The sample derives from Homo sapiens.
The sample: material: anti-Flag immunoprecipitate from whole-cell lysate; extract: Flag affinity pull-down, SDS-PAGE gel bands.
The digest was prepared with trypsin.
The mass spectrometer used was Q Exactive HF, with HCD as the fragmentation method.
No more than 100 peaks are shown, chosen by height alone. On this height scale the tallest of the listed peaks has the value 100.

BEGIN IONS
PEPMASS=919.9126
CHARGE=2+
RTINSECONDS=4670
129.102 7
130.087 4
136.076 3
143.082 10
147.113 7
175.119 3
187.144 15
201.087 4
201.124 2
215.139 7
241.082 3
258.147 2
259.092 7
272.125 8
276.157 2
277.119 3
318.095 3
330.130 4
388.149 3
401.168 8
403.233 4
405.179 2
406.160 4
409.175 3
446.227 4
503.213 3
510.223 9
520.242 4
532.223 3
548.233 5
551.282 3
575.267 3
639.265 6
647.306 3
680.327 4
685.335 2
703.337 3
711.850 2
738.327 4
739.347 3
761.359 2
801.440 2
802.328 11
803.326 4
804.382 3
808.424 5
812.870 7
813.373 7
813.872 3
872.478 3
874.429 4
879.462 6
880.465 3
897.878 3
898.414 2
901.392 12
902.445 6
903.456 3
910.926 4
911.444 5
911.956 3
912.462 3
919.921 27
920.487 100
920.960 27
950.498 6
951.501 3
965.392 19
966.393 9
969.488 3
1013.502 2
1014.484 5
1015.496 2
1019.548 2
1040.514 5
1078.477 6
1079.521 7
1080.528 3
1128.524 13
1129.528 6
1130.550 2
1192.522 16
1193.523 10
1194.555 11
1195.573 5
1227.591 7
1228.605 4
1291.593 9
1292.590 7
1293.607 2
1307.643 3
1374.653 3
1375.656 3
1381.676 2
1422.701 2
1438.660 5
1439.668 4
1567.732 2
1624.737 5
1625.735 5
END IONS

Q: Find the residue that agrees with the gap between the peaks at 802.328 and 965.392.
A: Observed 163.064, residue mass 163.063, matched to tyrosine (Y).

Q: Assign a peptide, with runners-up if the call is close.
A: AAEEFVNIYYETM[+15.9949]DK
Assignment confidence: near certain
Alternative assignments: none in contention

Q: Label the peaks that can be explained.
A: y7 (965.392); y9 (1192.522); y9-CH4SO (1128.524); y7-CH4SO (901.392); y6 (802.328); y9 iso1 (1193.523); b2 (143.082); y7 iso1 (966.393); y4 (510.223); y10 (1291.593); b4 (401.168); b3 (272.125); y10-CH4SO (1227.591); y10 iso1 (1292.590); y1 (147.113); y1-H2O (129.102); y5 (639.265); y9-CH4SO iso1 (1129.528); y8 (1078.477); y8-CH4SO (1014.484); y11 (1438.660); b5 (548.233); y6 iso1 (803.326); y6-CH4SO (738.327); EEF internal (406.160); y11 iso1 (1439.668); b8 (874.429); AEE internal (330.130); y4-CH4SO (446.227); a5 (520.242); y1-NH3 (130.087); Y immonium (136.076); y11-CH4SO (1374.653); y11-CH4SO iso1 (1375.656); b6 (647.306); EEF-H2O internal (388.149); y5-CH4SO (575.267); y3 (409.175)

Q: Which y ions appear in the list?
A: y1, y3, y4, y5, y6, y7, y8, y9, y10 and y11.

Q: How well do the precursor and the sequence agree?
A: Calculation gives m/z 919.9113, hence an error of +1.4 ppm.